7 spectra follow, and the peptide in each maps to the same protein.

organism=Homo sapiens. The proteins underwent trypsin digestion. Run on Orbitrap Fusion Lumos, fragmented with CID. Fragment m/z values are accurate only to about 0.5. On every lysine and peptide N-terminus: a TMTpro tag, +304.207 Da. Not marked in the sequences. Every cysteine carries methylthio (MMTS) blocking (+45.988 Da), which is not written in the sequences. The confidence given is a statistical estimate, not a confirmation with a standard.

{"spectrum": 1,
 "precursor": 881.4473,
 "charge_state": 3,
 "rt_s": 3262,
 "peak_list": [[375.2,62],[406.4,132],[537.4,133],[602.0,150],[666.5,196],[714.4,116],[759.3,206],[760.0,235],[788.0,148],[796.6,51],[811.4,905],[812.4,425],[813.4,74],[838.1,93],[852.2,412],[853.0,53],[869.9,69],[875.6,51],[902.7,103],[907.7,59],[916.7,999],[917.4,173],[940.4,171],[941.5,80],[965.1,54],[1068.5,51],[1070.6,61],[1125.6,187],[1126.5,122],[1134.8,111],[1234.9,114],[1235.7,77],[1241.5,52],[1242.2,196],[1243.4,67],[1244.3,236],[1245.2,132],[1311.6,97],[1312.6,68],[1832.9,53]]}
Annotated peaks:
375.2 y3+ +AER
714.4 y6+ +PLE
811.4 y7+ +P
406.4 y7++
940.4 y8+ +E
1068.5 y9+ +Q
1125.6 y10+ +G
1311.6 y12+ +GE
537.4 b6++
602.0 b7++ +E
666.5 b8++ +E
759.3 b10++ +GE
788.0 b11++ +G
852.2 b12++ +Q
916.7 b13++ +E
965.1 b14++ +P
1134.8 b17++ +PLE
1234.9 b19++ +AE
875.6 parent-H2O+++
812.4 y7+ 13C
941.5 y8+ 13C
1126.5 y10+ 13C
1312.6 y12+ 13C
Top hit: RQELLEEEGEGQEPPLEAER (prob. 99%)

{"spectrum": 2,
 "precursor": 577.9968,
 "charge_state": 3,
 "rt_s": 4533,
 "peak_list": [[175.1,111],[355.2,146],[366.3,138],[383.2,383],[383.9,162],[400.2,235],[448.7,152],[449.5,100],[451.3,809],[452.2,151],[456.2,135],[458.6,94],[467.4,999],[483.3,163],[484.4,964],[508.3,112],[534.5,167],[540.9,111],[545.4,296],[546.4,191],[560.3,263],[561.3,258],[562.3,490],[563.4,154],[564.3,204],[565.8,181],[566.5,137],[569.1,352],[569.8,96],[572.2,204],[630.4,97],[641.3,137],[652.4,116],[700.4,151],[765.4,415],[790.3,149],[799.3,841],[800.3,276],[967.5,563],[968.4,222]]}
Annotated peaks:
451.3 y1+ +K
765.4 y3+ +WQ
383.2 y3++
467.4 y5++ +PA
540.9 y6++ +M(ox)
652.4 b3+ +FSI
799.3 b4+ +M(ox)
400.2 b4++
448.7 b5++ +P
967.5 b6+ +A
484.4 b6++
562.3 y2-NH3+
641.3 b8++ or y8++
572.2 parent-H2O+++
563.4 y2-NH3+ 13C
800.3 b4+ 13C
968.4 b6+ 13C
Top hit: FSIM(ox)PAWQK (prob. 99%)

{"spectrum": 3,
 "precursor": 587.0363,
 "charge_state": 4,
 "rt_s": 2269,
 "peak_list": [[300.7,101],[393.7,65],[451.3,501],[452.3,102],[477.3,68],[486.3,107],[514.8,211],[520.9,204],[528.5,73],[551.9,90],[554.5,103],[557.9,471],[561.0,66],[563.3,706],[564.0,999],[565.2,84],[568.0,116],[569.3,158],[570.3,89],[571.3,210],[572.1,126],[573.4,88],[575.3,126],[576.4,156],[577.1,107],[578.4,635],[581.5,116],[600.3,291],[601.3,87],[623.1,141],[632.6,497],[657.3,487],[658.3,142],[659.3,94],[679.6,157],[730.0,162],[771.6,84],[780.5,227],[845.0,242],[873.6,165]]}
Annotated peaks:
451.3 y1+ +K
600.3 y2+ +C
300.7 y2++
657.3 y3+ +G
393.7 y4++ +E
679.6 b9++
730.0 b10++ +T
780.5 b11++ +T
845.0 b12++ +E
564.0 b12+++
873.6 b13++ +G
632.6 b14+++ +C
452.3 y1+ 13C
601.3 y2+ 13C
658.3 y3+ 13C
Top hit: SEMHREPADTTEGCK (prob. 99%)

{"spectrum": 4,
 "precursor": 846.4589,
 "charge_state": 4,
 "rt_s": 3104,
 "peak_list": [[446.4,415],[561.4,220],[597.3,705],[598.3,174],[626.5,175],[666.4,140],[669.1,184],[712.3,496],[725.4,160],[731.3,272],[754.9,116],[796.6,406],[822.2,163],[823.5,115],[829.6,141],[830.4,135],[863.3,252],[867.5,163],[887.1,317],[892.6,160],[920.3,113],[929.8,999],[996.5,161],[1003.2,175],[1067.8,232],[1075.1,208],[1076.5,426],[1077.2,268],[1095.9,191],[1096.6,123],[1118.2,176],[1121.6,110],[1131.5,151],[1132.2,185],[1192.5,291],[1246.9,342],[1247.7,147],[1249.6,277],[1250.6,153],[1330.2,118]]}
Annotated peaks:
597.3 y5+
725.4 y6+ +Q
867.5 y8+ +AA
996.5 y9+ +E
1192.5 y11+ +PV
1249.6 y12+ +G
1131.5 y18++
754.9 y18+++
1246.9 y20++ +TE
446.4 b5++
1121.6 b7+ +TE
561.4 b7++
666.4 b9++ +PL
1003.2 b12++ +LKQ
669.1 b12+++
1067.8 b13++ +E
712.3 b13+++
1096.6 b14++ +G
731.3 b14+++
1330.2 b19++
887.1 b19+++
929.8 b20+++ +Q
796.6 y7+ or b16+++
598.3 y5+ 13C
1250.6 y12+ 13C
Top hit: REEGDTEPLLKQEGPVEAAQPPVER (prob. 99%)

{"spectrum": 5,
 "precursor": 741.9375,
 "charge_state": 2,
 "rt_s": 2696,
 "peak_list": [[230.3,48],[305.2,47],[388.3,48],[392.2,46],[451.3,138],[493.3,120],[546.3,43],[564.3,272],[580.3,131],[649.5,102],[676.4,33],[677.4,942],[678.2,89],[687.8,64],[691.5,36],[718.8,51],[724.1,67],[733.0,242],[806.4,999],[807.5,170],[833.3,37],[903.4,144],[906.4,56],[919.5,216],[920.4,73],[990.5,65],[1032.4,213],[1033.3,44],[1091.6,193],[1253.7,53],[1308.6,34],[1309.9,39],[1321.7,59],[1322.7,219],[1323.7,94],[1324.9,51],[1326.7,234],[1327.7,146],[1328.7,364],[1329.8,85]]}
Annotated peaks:
451.3 y1+ +K
580.3 y2+ +E
806.4 y4+ +PE
919.5 y5+ +L
990.5 y6+ +A
1091.6 y7+ +T
392.2 b1+ +S
493.3 b2+ +T
564.3 b3+ +A
677.4 b4+ +L
903.4 b6+ +PE
1032.4 b7+ +E
691.5 y3-H2O+
649.5 a4+
733.0 parent-H2O++
678.2 b4+ 13C
807.5 y4+ 13C
920.4 y5+ 13C
1033.3 b7+ 13C
Top hit: STALPEEK (prob. 99%)

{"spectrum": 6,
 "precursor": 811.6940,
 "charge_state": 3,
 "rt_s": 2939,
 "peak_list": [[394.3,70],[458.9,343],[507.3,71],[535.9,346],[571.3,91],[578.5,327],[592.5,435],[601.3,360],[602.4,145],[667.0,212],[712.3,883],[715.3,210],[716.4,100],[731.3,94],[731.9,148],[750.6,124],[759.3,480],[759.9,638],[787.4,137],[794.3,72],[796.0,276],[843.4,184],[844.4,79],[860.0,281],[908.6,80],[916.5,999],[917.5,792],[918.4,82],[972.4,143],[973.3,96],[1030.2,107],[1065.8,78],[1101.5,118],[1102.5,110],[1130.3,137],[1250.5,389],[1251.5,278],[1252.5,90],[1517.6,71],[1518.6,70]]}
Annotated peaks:
601.3 y5+
715.3 y6+ +N
843.4 y7+ +Q
972.4 y8+ +E
1101.5 y9+ +E
1250.5 y10+ +C
1517.6 y13+ +PGI
759.3 y13++
571.3 b2+ +EH
787.4 b4+ +SE
394.3 b4++
916.5 b5+ +E
458.9 b5++
507.3 b6++ +P
535.9 b7++ +G
592.5 b8++ +I
667.0 b9++ +C
731.3 b10++ +E
796.0 b11++ +E
860.0 b12++ +Q
1030.2 b15++ +NPE
1065.8 b16++ +A
1130.3 b17++ +E
602.4 y5+ 13C
716.4 y6+ 13C
844.4 y7+ 13C
973.3 y8+ 13C
1251.5 y10+ 13C
1518.6 y13+ 13C
Top hit: EHSEEPGICEEQNPEAER (prob. 99%)

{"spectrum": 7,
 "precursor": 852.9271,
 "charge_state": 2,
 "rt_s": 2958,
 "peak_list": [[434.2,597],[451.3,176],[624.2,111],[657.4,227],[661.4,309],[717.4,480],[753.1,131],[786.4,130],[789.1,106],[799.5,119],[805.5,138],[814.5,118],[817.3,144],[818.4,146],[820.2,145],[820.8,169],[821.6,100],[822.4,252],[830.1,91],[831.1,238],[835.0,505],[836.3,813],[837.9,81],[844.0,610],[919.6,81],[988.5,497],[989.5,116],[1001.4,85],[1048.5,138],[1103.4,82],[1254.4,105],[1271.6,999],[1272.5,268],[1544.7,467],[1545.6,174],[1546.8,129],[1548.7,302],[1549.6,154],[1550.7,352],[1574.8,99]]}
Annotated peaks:
451.3 y1+ +K
657.4 y3+ +GC
786.4 y4+ +E
988.5 y6+ +TT
1103.4 y7+ +D
1271.6 y9+ +PA
434.2 b1+ +E
717.4 b4+ +PAD
818.4 b5+ +T
919.6 b6+ +T
1048.5 b7+ +E
1254.4 b9+ +GC
844.0 parent-H2O++
989.5 y6+ 13C
1272.5 y9+ 13C
Top hit: EPADTTEGCK (prob. 99%)

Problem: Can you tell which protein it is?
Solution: Capping protein-inhibiting regulator of actin dynamics (CRACD, Q6ZU35).

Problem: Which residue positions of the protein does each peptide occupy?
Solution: RQELLEEEGEGQEPPLEAER (266-285), EHSEEPGICEEQNPEAER (443-460), REEGDTEPLLKQEGPVEAAQPPVER (483-507), FSIMPAWQK (719-727), SEMHREPADTTEGCK (776-790), EPADTTEGCK (781-790), STALPEEK (1147-1154).

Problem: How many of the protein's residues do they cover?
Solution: Of 1233 residues, they cover 95 (8%).